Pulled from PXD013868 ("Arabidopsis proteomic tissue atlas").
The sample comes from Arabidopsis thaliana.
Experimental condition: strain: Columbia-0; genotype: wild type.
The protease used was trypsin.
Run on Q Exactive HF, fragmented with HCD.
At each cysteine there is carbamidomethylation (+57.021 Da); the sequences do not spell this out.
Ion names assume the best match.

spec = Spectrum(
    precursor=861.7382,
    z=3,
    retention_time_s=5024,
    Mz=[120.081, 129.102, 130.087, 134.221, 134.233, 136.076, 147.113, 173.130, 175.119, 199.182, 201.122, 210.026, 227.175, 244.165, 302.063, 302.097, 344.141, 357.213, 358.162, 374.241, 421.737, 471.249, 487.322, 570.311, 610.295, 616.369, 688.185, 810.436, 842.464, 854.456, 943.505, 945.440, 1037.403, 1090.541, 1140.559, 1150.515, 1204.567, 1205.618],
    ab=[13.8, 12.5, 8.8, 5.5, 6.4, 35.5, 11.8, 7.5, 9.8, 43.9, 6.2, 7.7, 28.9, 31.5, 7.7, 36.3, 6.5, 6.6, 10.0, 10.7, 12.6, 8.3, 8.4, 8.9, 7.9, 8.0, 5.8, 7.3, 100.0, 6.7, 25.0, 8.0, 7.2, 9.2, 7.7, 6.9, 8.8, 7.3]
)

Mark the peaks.
147.113 y1 +K
374.241 y3 +NI
487.322 y4 +L
244.165 y4 2+
616.369 y5 +E
842.464 y7 +PE
421.737 y7 2+
943.505 y8 +T
1090.541 y9 +M(ox)
1204.567 y10 +N
227.175 b2 +LL
471.249 b4 +ED
570.311 b5 +V
854.456 b8 +ANV
129.102 y1-H2O
130.087 y1-NH3
357.213 y3-NH3
199.182 a2
358.162 LED internal
136.076 imm. Y

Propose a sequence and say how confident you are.
LLEDVANVDCSYNM(ox)TPEELNIK - confident

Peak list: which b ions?
b2, b4, b5 and b8.

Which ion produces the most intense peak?
m/z 842.464: y7, the last 7 residues (PEELNIK), charge 1+.

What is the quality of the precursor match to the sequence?
Calculated m/z: 861.7366; error: +1.8 ppm.

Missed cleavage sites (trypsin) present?
None were missed.